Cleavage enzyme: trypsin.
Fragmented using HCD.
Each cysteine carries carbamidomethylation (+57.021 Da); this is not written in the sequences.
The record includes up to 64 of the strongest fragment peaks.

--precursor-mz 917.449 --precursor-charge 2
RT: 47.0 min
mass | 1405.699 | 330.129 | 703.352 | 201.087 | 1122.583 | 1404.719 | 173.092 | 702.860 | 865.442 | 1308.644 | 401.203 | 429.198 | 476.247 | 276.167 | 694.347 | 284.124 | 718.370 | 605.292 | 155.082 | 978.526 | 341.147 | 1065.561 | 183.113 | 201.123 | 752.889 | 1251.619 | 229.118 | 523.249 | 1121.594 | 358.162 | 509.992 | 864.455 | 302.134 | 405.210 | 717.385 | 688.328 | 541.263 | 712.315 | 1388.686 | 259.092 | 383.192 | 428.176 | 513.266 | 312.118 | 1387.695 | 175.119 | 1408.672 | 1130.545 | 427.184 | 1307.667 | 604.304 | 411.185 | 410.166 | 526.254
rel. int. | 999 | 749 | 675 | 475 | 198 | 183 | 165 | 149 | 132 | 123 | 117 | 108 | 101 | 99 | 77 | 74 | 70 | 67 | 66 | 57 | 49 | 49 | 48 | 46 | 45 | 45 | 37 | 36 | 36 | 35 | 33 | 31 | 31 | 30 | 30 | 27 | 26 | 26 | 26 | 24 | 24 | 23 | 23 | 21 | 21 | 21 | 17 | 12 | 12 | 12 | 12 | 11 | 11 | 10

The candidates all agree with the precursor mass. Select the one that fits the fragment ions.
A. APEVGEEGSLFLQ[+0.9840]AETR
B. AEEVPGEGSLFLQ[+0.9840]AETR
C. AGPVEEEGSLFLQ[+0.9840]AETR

B = AEEVPGEGSLFLQ[+0.9840]AETR. b and y ions matched in the spectrum: 12 for A, 20 for B and 12 for C.

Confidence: 99%
Interpreted peaks:
y1 175.119
y2 276.167
y3 405.210
y4 476.247
y5 605.292
y6 718.370
y7 865.442
y8 978.526
y9 1065.561
y10 1122.583
y11 1251.619
y12 1308.644
y13 1405.699
y13^2 703.352
y14^2 752.889
b2 201.087
b3 330.129
b4 429.198
b5 526.254
b7 712.315
y13-18 1387.695
y13-18^2 694.347
b3-18 312.118
b4-18 411.185
a2 173.092
a3 302.134
a4 401.203
int PG 155.082
int SL-18 183.113
int SL 201.123
int EV 229.118
int EE 259.092
int PGE 284.124
int PGEG 341.147
int EEV 358.162
int EVPG 383.192
int PGEGS 428.176
int PGEGSL 541.263